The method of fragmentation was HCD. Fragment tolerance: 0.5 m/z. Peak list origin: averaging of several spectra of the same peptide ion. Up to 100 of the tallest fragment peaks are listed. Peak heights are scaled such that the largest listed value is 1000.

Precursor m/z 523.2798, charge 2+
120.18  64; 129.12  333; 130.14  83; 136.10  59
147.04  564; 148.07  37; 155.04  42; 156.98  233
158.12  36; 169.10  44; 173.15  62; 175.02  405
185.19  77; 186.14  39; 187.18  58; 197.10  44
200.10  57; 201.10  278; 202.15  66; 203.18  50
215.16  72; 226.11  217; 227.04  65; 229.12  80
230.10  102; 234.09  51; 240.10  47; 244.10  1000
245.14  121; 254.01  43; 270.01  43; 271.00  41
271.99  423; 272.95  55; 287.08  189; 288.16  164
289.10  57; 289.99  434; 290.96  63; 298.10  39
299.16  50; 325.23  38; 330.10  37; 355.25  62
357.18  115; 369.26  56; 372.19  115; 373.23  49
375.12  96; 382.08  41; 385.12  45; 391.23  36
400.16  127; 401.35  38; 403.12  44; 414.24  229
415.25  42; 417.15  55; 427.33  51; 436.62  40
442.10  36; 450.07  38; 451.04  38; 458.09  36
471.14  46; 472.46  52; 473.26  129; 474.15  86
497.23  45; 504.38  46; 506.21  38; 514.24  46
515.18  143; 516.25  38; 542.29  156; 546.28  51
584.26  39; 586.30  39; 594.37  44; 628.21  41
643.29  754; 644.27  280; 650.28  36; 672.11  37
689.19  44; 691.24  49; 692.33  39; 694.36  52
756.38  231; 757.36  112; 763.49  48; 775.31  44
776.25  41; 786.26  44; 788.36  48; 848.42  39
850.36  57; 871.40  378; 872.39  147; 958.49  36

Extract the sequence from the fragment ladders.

The uncharged mass of the precursor at m/z 523.2798 (2+) is 1044.545 Da.

y fragments, read from the C-terminus, starting with one water and one proton (19.018):
y2 244.10: +225.08 = possibly K/Q + P (order not shown)
y3 357.18: +113.08 = L/I
y4 414.24: +57.06 = G
y5 542.29: +128.05 = K/Q
y6 643.29: +101.00 = T
y7 756.38: +113.09 = L/I
y8 871.40: +115.02 = D
y9 958.49: +87.09 = S
How far from the last y ion to MH+? 87.06 = S

b series | from N-terminus | start H+ (1.007):
b2 175.02: +174.01 = possibly A + C, or S + S (order not shown)
b3 289.99: +114.97 = D
b4 403.12: +113.13 = L/I
b? 689.19: +286.07 = an unread stretch
End of the b ladder to MH+ - H2O: 338.35 = an unread stretch

Together the steps give SSDLT(K/Q)GL(225.08 Da), with each open stretch written as its mass. Leu and Ile weigh the same, so both are written L.

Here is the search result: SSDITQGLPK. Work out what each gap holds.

PK accounts for the 225.08 gap (calc. 225.148).
Total: 1044.545 Da calculated, 1044.545 Da from the precursor.

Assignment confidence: very high
What each peak is:
244.10 y2
357.18 y3
414.24 y4
542.29 y5
643.29 y6
756.38 y7
871.40 y8
958.49 y9
175.02 b2
289.99 b3
403.12 b4
689.19 b7
129.12 y1-H2O
226.11 y2-H2O
156.98 b2-H2O
271.99 b3-H2O
385.12 b4-H2O
375.12 a4
147.04 y1 or a2
515.18 precursor-NH3++
415.25 y4 M+1
644.27 y6 M+1
757.36 y7 M+1
872.39 y8 M+1